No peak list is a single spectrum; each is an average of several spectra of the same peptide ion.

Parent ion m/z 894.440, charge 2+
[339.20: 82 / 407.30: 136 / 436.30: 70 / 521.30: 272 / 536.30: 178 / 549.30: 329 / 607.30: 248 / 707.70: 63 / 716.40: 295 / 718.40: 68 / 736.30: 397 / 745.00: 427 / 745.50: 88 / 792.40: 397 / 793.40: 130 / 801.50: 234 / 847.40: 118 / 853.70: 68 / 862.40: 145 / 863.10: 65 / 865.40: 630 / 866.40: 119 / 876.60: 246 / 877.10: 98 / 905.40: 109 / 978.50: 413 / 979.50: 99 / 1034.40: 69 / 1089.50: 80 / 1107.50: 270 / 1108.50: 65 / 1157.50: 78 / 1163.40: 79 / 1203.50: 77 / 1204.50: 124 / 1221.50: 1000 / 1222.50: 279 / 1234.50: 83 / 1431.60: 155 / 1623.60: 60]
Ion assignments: 407.30 is y3, 536.30 is y4, 607.30 is y5, 736.30 is y6, 865.40 is y7, 978.50 is y8, 1107.50 is y9, 1221.50 is y10, 1431.60 is y12, 716.40 is y12++, 745.00 is y13++, 801.50 is y14++, 718.40 is y6-H2O, 847.40 is y7-H2O, 1089.50 is y9-H2O, 1203.50 is y10-H2O, 1204.50 is y10-NH3, 339.20 is b4-H2O, 436.30 is b5-H2O, 549.30 is b6-H2O, 792.40 is b8-H2O, 905.40 is b9-H2O, 1034.40 is b10-H2O, 1163.40 is b11-H2O, 1234.50 is b12-H2O, 1623.60 is b15-H2O, 866.40 is y7 iso1, 979.50 is y8 iso1, 1108.50 is y9 iso1, 1222.50 is y10 iso1
Peptide call: EGLGPINEIEEAEM(ox)LK [confident]
Calculated monoisotopic mass: 1786.8659 Da

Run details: The sample was sourced from Schizosaccharomyces pombe. The spectra were recorded with CID fragmentation. Fragment masses are of low resolution, good to about 0.5 m/z.